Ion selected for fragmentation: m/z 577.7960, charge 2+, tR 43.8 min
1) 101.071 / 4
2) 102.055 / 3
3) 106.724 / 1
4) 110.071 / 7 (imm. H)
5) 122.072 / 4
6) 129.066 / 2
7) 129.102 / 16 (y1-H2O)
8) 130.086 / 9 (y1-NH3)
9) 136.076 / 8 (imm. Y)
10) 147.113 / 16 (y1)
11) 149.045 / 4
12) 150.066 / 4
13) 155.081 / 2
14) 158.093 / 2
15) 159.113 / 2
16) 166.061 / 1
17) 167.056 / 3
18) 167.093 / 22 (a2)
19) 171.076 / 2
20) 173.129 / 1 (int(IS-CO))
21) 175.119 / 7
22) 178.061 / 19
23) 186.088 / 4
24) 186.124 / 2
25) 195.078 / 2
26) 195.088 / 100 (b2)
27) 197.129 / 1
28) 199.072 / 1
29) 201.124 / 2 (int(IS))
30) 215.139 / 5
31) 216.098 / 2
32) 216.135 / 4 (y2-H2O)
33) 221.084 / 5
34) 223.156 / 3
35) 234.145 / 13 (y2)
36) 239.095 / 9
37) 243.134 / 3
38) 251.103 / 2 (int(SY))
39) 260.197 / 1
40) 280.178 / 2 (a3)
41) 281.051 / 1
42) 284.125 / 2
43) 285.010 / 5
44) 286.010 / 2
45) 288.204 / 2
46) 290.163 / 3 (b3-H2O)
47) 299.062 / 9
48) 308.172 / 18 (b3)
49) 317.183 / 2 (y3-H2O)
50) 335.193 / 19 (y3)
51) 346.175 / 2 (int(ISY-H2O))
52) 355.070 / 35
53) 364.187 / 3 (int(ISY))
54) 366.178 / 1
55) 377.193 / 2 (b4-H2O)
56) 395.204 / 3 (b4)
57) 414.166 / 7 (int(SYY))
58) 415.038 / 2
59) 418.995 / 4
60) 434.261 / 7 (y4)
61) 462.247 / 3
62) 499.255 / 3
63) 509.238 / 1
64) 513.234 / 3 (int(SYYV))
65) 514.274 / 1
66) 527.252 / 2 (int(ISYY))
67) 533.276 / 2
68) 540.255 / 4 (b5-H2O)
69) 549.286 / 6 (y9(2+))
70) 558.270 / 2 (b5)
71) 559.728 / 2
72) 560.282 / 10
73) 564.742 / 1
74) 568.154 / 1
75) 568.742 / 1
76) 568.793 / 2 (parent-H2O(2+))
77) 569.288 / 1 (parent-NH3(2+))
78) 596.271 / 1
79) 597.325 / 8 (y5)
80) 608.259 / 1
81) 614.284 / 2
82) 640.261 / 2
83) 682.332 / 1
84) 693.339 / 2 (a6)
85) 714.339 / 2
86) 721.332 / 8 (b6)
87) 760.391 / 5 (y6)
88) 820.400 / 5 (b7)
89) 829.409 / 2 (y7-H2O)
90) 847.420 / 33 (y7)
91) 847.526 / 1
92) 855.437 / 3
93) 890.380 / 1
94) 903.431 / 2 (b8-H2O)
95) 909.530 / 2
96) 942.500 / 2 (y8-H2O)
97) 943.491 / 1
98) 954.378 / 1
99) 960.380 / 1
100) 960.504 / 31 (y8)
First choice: GHISYYVTSK (0.99)
Mods: none; Chemical formula: C53H79N13O16; Calculated monoisotopic mass: 1153.5768 Da; Mass error: +0.6 ppm; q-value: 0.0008; Precursor neutral mass: 1153.577 Da; Stretches of unproven order: none

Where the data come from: Sample conditions: organism: Phelipanche ramosa; material: seeds. Cleavage enzyme: trypsin. Mass spectrometer Orbitrap Exploris 240, fragmentation HCD.